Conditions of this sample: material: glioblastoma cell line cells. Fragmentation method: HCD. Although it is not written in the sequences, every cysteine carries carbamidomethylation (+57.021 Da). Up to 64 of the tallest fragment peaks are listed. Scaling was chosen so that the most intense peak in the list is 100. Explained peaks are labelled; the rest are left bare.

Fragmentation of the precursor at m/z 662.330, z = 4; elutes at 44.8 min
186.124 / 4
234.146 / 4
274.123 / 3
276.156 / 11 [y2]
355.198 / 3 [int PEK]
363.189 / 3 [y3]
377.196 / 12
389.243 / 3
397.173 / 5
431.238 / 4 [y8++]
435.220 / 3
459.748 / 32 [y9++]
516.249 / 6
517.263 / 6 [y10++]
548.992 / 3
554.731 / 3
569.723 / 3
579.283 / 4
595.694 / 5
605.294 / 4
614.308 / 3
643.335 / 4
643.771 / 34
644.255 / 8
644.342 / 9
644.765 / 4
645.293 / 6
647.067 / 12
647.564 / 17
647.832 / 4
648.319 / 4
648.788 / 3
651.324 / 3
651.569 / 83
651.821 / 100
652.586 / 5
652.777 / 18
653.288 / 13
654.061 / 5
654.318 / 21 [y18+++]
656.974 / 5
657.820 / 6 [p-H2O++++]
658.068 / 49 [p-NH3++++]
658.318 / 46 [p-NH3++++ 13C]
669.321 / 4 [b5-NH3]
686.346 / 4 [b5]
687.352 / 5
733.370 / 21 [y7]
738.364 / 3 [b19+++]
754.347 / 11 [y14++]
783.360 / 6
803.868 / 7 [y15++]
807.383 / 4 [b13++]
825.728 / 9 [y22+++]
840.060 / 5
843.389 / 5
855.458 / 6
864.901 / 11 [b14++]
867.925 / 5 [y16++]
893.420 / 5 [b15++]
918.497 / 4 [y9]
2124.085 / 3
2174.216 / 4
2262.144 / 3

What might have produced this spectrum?
[+43.0058]-KKEQEPEKVDTEEDGKAEVASEK [98%]

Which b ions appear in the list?
b5, b13, b14, b15 and b19.